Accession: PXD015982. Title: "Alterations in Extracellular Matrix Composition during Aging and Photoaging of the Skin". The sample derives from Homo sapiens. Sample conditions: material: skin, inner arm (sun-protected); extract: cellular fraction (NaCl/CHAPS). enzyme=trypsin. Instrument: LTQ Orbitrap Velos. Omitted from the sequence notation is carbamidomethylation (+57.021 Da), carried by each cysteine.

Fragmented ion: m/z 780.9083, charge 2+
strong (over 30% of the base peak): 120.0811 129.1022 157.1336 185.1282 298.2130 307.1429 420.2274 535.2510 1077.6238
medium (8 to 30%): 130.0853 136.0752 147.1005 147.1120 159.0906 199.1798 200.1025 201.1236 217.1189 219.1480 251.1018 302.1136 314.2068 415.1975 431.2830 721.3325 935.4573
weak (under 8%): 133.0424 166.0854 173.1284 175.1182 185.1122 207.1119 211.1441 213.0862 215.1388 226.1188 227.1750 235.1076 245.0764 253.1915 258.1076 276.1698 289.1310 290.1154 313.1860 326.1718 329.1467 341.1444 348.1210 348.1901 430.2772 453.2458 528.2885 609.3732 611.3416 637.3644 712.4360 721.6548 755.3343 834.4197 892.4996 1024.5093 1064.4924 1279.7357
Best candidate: ALLAQETLWDLCK [confident]
Modifications: only the fixed ones
Mass error: +0.2 ppm
Bond coverage: 10 of 12
Species: Homo sapiens
Neutral mass: 1559.802 Da
Peptide ends: one end was not made by the enzyme
Order not shown by the fragments: A1-L2, A4-Q5
Ion assignments:
- b_2, 185.1282
- a_2, 157.1336
- y_2, 307.1429
- b_3, 298.2130
- y_1-18, 129.1022
- y_4, 535.2510
- y_3, 420.2274
- y_5, 721.3325
- internal-LWD, 415.1975
- immonium W, 159.0906
- internal-AQ, 200.1025
- y_1, 147.1120
- internal-WD, 302.1136
- y_7, 935.4573
- y_1-17, 130.0853
- internal-LL-28, 199.1798
- internal-LL, 227.1750
- y_2-18, 289.1310
- internal-LAQ, 313.1860
- y_6, 834.4197
- internal-QE, 258.1076
- internal-TL, 215.1388
- y_8, 1064.4924
- internal-AQE, 329.1467
- immonium C(cam), 133.0424
- y_2-17, 290.1154